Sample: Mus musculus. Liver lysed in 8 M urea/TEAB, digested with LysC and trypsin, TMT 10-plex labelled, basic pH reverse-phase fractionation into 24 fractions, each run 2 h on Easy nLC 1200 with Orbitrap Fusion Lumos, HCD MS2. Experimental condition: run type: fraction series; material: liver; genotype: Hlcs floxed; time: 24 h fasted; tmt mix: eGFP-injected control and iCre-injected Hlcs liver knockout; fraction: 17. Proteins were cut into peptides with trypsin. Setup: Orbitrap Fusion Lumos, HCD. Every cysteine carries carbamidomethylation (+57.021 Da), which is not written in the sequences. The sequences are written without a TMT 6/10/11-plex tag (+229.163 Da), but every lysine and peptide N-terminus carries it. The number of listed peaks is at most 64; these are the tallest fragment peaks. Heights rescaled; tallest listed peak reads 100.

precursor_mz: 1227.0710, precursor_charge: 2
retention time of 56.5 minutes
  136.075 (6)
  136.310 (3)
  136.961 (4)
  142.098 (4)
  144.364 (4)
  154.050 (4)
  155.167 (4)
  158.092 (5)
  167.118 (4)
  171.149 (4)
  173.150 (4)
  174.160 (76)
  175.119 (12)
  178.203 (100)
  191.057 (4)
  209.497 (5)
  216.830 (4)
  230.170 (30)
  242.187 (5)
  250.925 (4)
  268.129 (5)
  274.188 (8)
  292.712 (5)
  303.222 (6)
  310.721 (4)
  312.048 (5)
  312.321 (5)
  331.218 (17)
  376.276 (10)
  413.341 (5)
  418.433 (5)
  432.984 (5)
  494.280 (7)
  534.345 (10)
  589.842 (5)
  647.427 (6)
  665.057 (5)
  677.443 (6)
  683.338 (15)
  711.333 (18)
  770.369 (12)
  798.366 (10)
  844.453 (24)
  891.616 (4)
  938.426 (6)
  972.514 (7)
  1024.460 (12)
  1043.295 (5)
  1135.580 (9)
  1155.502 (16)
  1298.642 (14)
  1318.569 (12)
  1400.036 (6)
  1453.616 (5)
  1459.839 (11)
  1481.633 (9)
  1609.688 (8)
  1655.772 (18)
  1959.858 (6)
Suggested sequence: TYGCSPEMYYQPTSVGEVR, confident
Modifications: only the fixed ones | Backbone bonds with an ion: 11 of 18 | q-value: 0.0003 | Source protein: L-gulonolactone oxidase (Gulo, P58710) | Observed mass: 2452.127 Da
Marked peaks:
175.119  y1
274.188  y2
844.453  y8
972.514  y9
1135.580  y10
1298.642  y11
1655.772  y14
1959.858  y17
331.218  b1
494.280  b2
711.333  b4
798.366  b5
1024.460  b7
1155.502  b8
1318.569  b9
1481.633  b10
1609.688  b11
158.092  y1-NH3
303.222  a1
683.338  a4
770.369  a5
136.075  imm. Y
230.170  cleaved tag